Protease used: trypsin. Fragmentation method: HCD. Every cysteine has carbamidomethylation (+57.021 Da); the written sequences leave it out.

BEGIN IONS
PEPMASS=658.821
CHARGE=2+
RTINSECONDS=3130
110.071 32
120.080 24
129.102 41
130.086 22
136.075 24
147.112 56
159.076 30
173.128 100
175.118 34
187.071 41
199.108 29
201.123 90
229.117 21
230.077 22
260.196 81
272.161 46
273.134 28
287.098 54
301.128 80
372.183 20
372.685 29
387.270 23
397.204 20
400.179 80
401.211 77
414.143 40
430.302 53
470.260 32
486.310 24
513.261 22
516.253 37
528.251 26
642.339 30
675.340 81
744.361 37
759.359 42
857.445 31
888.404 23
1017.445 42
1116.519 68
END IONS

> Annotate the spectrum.
| m/z | ion |
|---|---|
| 175.118 | y1 +R |
| 401.211 | y3 +PE |
| 759.359 | y7 |
| 888.404 | y8 +E |
| 1017.445 | y9 +E |
| 1116.519 | y10 +V |
| 201.123 | b2 +TV |
| 173.128 | a2 |

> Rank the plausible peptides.
TVVEESGVDPER (99%)

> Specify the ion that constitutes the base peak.
You are looking at a2 at m/z 173.128, which corresponds to the first 2 residues (TV), charge 1+, minus CO.

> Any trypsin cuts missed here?
No.

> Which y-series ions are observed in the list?
y1, y3, y7, y8, y9 and y10.

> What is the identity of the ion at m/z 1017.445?
Peak at m/z 1017.445, assigned y9: the last 9 residues (EESGVDPER), charge 1+.